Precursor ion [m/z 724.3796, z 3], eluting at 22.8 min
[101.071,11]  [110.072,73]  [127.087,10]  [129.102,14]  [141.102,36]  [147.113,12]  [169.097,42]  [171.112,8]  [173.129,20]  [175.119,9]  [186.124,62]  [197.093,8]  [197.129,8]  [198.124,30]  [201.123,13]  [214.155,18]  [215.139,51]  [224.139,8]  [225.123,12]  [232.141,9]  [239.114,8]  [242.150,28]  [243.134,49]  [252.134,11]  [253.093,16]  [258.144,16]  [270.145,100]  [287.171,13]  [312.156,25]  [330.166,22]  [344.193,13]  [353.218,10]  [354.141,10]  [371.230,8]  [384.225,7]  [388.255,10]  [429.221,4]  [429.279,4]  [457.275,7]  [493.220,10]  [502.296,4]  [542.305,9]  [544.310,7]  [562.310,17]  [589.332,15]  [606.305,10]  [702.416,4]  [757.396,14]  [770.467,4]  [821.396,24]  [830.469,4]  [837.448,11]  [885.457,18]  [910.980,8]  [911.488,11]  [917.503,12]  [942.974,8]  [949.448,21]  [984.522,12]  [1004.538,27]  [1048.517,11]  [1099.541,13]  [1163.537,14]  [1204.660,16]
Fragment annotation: 101.071: immonium Q, 110.072: immonium H, 175.119: y1, 232.141: y2, 258.144: internal GLS, 270.145: b2-NH3, 287.171: b2, 344.193: b3, 354.141: internal THD, 371.230: internal GLSI, 429.221: y4-CH4SO, 429.279: a4, 457.275: b4, 493.220: y4, 542.305: y5-CH4SO, 544.310: b5, 562.310: b10^2, 606.305: y5, 757.396: y7-CH4SO, 770.467: b7, 821.396: y7, 885.457: y8-CH4SO, 910.980: y17-CH4SO^2, 911.488: y17-CH4SO^2+i, 942.974: y17^2, 949.448: y8, 984.522: y9-CH4SO, 1048.517: y9, 1163.537: y10, 1204.660: b11-H2O
Interpretation: TK[+57.0215]GLSILTHDVQSQLNM[+15.9949]GR
Match probability: 75%

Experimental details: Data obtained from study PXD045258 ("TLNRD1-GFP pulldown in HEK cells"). Organism(s): Homo sapiens. Sample conditions: strain: HEK293T; material: cell lysate; genotype: transient expression of GFP-TLNRD1; treatment: GFP-TLNRD1 bait; medium: DMEM with 10% fetal bovine serum; extract: GFP-Trap pulldown. The sample was digested using trypsin. The spectra come from Orbitrap Fusion Lumos, and fragmentation was by HCD.